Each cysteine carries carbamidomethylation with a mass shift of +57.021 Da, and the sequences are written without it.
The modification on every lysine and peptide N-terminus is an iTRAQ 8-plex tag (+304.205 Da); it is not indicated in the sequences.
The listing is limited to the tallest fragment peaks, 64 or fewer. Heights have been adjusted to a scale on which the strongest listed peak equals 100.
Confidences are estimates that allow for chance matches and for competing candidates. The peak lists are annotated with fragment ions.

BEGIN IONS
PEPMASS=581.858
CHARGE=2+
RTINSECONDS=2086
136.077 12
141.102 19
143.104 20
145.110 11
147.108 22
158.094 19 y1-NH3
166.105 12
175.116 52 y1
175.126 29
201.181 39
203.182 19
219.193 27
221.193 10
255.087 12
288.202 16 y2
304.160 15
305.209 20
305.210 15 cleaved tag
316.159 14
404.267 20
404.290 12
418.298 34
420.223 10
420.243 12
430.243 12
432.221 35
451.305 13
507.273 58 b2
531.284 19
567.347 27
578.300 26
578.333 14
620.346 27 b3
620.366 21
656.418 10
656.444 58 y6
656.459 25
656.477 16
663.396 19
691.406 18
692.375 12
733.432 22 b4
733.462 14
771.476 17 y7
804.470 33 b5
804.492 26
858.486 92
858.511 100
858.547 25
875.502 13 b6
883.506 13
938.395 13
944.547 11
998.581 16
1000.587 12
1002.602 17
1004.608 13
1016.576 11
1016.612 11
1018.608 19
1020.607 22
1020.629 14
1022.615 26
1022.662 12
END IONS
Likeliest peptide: SDLLAAIR
Conf.: 99%
Formula: C44[13C]7H91N14[15N]O15
Calculated mass: 1161.7024 Da
Source protein: Wiskott-Aldrich syndrome protein family member (WASF3, A0ABI7Z6V9)
Position in protein: 442-449
Precursor neutral mass: 1161.701 Da
Order not shown by the fragments: none

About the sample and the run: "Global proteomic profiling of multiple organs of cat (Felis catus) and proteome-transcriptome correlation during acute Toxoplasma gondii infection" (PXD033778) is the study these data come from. Sample origin: Felis catus. Sample details: time: 7 days post-infection. The proteins had been digested by trypsin. Instrument = TripleTOF 5600.